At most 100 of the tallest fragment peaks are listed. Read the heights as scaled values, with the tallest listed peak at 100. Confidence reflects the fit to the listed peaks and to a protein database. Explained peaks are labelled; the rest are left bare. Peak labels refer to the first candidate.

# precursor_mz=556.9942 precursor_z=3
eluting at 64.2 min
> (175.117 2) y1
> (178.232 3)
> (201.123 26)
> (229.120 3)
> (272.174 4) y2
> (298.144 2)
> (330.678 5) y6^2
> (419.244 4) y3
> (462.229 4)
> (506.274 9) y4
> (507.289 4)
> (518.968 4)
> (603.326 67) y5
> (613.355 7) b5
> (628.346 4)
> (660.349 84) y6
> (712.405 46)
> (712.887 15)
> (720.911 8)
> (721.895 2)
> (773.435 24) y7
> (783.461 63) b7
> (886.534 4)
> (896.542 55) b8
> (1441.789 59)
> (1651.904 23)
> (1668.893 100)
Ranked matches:
1. KLEELVAILGPSFPR [secure]
PTMs: none; Calculated mass: 1667.9610 Da; Precursor mass error: -0.2 ppm; Matched intensity: 51%; From protein: Inosine triphosphate pyrophosphatase (CG8891, Q9VMW7); Residues: 14-28; Organism: Drosophila melanogaster

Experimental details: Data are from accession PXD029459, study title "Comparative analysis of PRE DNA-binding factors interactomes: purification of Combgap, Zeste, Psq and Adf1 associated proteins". The biological source of the sample is Drosophila melanogaster. Recorded for this sample: strain: S2 cells; material: nuclear extract; extract: immunoprecipitation eluate. The peptides result from digestion with trypsin. Measured on Orbitrap Fusion Lumos.